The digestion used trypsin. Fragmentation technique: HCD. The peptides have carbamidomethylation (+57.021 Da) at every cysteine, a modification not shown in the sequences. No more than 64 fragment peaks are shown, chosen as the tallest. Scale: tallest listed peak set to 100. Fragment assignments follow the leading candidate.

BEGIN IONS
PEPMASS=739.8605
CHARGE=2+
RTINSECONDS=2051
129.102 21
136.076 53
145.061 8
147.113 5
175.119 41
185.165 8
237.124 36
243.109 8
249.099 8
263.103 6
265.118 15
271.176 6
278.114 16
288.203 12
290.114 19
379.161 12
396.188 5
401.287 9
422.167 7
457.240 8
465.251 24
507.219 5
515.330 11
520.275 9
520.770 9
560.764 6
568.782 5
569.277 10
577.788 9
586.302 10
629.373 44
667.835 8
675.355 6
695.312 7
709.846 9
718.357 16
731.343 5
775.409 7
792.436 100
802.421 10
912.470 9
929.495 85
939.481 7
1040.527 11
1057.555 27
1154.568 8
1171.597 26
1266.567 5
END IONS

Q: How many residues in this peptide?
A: 11 amino acid residues.

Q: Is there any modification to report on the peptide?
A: The answer is yes: carbamylation on the N-terminus.

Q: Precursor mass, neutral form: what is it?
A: 1477.706 Da, where the mass equals 2 times (m/z − 1.00728).

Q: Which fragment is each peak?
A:
136.076,immonium Y
145.061,b1
175.119,y1
243.109,int(NQ)
271.176,y2-NH3
278.114,int(YN)
288.203,y2
290.114,b2-H2O
401.287,y3
422.167,b3
465.251,y7++
515.330,y4
520.770,y8-NH3++
577.788,y9-NH3++
586.302,y9++
629.373,y5
667.835,y10++
731.343,precursor-NH3++
775.409,y6-NH3
792.436,y6
912.470,y7-NH3
929.495,y7
1040.527,y8-NH3
1057.555,y8
1154.568,y9-NH3
1171.597,y9

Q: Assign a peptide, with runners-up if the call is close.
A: {"[Carbamyl]-TYNQHYNNLLR": "99%"}

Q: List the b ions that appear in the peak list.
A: b1 and b3.